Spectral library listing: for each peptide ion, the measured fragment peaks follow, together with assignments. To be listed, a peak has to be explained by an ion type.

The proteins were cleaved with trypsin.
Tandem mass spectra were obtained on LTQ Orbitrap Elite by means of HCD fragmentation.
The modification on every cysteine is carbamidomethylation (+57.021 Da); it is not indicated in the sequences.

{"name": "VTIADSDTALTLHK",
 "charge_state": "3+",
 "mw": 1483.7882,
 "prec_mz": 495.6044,
 "mass": [129.103, 130.087, 147.113, 173.129, 183.113, 201.124, 284.173, 498.302, 550.786, 586.305, 611.387, 682.414, 783.470, 898.494, 1100.571, 1171.608],
 "int": [96, 33, 96, 100, 27, 96, 53, 34, 21, 46, 40, 51, 51, 35, 68, 74],
 "annotation": ["y(1)-H2O", "y(1)-NH3", "y(1)", "a(2)", "b(2)-H2O", "b(2)", "y(2)", "y(4)", "y(10)²⁺", "y(11)²⁺", "y(5)", "y(6)", "y(7)", "y(8)", "y(10)", "y(11)"]}
Probability: 99%

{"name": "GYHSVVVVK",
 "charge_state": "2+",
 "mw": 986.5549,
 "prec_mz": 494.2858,
 "mass": [129.102, 130.086, 136.075, 147.113, 193.096, 225.099, 246.184, 340.142, 358.151, 375.241, 384.243, 445.184, 526.247, 544.254, 630.427, 643.326, 742.395, 767.473],
 "int": [100, 45, 41, 91, 34, 35, 39, 31, 27, 29, 83, 26, 26, 28, 32, 42, 43, 25],
 "annotation": ["y(1)-H2O", "y(1)-NH3", "Imm-Y", "y(1)", "a(2)", "int(HS)", "y(2)", "b(3)-H2O", "b(3)", "y(7)-H2O²⁺", "y(7)²⁺", "b(4)", "b(5)-H2O", "b(5)", "y(6)", "b(6)", "b(7)", "y(7)"]}
Probability: 99%